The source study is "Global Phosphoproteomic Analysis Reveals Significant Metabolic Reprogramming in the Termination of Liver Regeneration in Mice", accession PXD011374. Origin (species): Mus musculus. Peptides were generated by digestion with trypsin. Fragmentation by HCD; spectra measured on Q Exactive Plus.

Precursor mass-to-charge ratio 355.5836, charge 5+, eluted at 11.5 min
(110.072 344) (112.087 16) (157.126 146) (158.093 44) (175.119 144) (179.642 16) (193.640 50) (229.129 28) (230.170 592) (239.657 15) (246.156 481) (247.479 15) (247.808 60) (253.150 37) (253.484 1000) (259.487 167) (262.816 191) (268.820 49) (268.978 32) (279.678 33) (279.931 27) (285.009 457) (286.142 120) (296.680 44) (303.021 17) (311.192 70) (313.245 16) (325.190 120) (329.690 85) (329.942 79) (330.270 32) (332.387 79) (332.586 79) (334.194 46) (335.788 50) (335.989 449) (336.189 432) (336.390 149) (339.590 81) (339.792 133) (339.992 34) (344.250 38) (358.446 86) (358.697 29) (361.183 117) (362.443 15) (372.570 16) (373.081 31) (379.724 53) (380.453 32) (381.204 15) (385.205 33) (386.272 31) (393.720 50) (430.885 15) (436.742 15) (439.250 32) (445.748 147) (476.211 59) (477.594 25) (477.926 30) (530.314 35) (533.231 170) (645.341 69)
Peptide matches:
#1 (+229.16)-RHS(+79.97)GHK(+229.16)GDDAR	0.99
Mods: a TMT 6/10/11-plex tag on the N-terminus, phosphorylation on S3 and a TMT 6/10/11-plex tag on K6 | Chemical formula: C64[13C]8H119N24[15N]2O24P | Calculated monoisotopic mass: 1772.8837 Da | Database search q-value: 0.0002 | Observed mass: 1772.882 Da | Stretches of unproven order: H2-H5
Peak annotations:
110.072,imm(H)
112.087,imm(R-NH3)
158.093,y1-NH3
175.119,y1
193.640,b1 2+
229.129,y2-NH3
230.170,intact tag
246.156,y2
296.680,b3-H3PO4 2+
325.190,b4-H3PO4 2+
335.989,prec-H3PO4 5+
336.189,prec-H3PO4 5+ 13C
336.390,prec-H3PO4 5+ 13C2
361.183,y3
386.272,b1
393.720,b5-H3PO4 2+
436.742,y6-H2O 2+
445.748,y6 2+
476.211,y4
530.314,int. K(+229.16)GD
533.231,y5
645.341,int. K(+229.16)GDD